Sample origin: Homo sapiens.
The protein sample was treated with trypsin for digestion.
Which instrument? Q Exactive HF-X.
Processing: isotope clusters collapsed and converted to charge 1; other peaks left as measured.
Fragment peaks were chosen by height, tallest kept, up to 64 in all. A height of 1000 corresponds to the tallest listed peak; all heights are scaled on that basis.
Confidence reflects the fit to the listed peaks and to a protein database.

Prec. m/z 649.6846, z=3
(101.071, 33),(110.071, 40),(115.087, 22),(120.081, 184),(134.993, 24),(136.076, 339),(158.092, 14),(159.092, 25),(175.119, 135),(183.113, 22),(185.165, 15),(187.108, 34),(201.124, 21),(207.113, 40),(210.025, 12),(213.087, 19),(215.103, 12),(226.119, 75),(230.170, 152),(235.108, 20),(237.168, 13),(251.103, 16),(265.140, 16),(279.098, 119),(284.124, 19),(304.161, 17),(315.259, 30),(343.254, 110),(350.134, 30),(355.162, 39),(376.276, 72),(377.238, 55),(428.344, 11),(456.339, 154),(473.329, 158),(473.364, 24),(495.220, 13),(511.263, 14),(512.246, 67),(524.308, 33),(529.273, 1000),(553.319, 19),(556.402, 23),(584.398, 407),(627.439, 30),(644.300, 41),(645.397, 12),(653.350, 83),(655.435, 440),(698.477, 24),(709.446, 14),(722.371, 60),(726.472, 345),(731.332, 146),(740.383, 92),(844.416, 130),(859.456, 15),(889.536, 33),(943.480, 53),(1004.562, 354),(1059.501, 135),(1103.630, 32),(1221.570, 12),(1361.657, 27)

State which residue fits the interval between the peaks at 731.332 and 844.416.
The residue mass of leucine or isoleucine (L/I) is 113.084, which matches the gap of 113.084.

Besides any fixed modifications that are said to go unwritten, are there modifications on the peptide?
Yes, list a TMT 6/10/11-plex tag on the N-terminus.

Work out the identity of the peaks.
101.07 -> imm Q | 136.08 -> imm Y | 158.09 -> y1-NH3 | 175.12 -> y1 | 183.11 -> internal LS-H2O | 187.11 -> internal DV-CO | 201.12 -> internal LS | 207.11 -> internal AY-CO | 213.09 -> internal DP | 215.10 -> internal DV | 226.12 -> internal PQ | 230.17 -> cleaved tag | 235.11 -> internal AY | 251.10 -> internal YD-CO | 265.14 -> y4++ | 279.10 -> internal YD | 304.16 -> y2 | 315.26 -> a1 | 343.25 -> b1 | 350.13 -> internal AYD | 355.16 -> internal PQE | 428.34 -> a2 | 456.34 -> b2 | 511.26 -> y4-H2O | 512.25 -> y4-NH3 | 529.27 -> y4 | 556.40 -> a3 | 584.40 -> b3 | 627.44 -> a4 | 644.30 -> y5 | 655.44 -> b4 | 698.48 -> a5 | 709.45 -> b5-NH3 | 726.47 -> b5 | 731.33 -> y6 | 844.42 -> y7 | 889.54 -> b6 | 943.48 -> y8 | 1004.56 -> b7 | 1103.63 -> b8 | 1221.57 -> y10

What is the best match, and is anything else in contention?
[+229.1629]-LIQAAYDVLSDPQER, almost certain, 99%